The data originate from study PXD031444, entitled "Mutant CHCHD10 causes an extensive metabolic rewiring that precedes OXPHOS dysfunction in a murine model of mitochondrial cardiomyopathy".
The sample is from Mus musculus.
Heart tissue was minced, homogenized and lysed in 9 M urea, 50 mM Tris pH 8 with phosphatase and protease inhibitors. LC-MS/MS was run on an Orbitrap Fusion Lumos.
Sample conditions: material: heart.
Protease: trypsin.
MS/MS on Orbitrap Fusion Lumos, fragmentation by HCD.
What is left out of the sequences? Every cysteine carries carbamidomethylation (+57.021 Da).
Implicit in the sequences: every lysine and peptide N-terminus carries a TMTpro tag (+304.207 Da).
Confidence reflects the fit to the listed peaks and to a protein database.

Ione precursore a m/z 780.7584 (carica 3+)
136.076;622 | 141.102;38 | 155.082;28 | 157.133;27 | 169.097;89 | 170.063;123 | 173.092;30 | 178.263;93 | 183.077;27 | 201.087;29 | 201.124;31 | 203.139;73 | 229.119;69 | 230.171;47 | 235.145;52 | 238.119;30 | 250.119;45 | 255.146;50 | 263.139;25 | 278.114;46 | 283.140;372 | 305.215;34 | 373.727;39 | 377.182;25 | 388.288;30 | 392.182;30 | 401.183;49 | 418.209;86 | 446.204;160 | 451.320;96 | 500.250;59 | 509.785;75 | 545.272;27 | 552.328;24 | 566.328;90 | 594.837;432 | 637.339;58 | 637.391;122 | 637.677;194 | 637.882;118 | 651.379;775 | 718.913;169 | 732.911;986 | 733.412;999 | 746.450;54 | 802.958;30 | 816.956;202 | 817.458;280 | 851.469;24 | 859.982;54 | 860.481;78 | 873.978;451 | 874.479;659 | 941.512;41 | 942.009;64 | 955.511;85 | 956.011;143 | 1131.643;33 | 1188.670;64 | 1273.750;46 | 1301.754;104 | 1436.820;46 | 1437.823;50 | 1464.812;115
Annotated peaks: y2 +AI = 203.139; b4 = 746.450; b4++ = 373.727; b7++ +SGQ = 509.785; b8 +L = 1131.643; b8++ = 566.328; b9 +G = 1188.670; b9++ = 594.837; b10 +L = 1301.754; b10++ = 651.379; b11 +Y = 1464.812; b11++ = 732.911; b13++ +PA = 816.956; b14++ +N = 873.978; b15++ +Y = 955.511; a10 = 1273.750; a11 = 1436.820; internal PA-CO = 141.102; internal PA = 169.097; internal EA-CO = 173.092; internal EA-H2O = 183.077; internal EA = 201.087; internal LD-CO = 201.124; internal LD = 229.119; internal YV-CO = 235.145; internal NY-CO = 250.119; internal YV = 263.139; internal NY = 278.114; internal PAN = 283.140; internal NYV = 377.182; internal YVE = 392.182; internal YPAN = 446.204; internal PANYV = 545.272; Imm-Y = 136.076; tag ion = 305.215; b11++ 13C = 733.412; b13++ 13C = 817.458; b14++ 13C = 874.479; b15++ 13C = 956.011; a11 13C = 1437.823
Top hit: GRLDSGQLGLYPANYVEAI
Confidence: confident
Molecular formula: C99[13C]7H167N25[15N]2O32
Mass error: +3.7 ppm
Cleavages seen: 10 of 18
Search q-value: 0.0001
Source protein: Protein kinase C and casein kinase substrate in neurons protein 1 (Pacsin1, Q61644)
Protein's organism: Mus musculus
Order not shown by the fragments: G1-D4, S5-Q7, P12-A13, V16-E17, A18-I19